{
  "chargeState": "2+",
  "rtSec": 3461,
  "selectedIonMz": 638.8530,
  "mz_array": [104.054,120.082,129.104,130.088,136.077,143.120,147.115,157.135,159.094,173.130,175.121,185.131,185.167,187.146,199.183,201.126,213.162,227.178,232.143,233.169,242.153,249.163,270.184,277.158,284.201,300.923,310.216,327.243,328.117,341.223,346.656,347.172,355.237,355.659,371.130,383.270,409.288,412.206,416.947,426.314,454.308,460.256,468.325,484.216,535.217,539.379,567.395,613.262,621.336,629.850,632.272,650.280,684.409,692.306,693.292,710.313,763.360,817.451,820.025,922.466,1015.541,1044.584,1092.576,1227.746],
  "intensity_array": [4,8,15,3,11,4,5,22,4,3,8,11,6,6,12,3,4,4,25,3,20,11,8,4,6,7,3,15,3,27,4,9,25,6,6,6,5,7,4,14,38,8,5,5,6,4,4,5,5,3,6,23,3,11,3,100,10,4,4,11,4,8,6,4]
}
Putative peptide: AIGLVIPELDGR plus an aluminium ion in place of three protons (+23.958 Da), site not determined (90%)
Neutral mass: 1275.691 Da
Marked peaks: a2 = 157.135, y1 = 175.121, b2 = 185.131, LV-CO internal = 185.167, LV internal = 213.162, y2 = 232.143, b3 = 242.153, GLV internal = 270.184, IGL internal = 284.201, VIP internal = 310.216, a4 = 327.243, y6-H2O++ = 346.656, y3 = 347.172, b4 = 355.237, y6++ = 355.659, IGLV internal = 383.270, y7++ = 412.206, a5 = 426.314, b5 = 454.308, y4 = 460.256, b6 = 567.395, y5 = 613.262, prec-H2O++ = 629.850, y6-H2O = 692.306, y6-NH3 = 693.292, y6 = 710.313, b8 = 817.451, y8 = 922.466, y10 = 1092.576

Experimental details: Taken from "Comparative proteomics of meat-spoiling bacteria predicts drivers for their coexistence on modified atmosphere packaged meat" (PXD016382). The sample: material: bacterial cells; medium: meat simulation medium; time: exponential growth phase. Digestion enzyme: trypsin. Instrument = Q Exactive HF-X; fragmentation = HCD.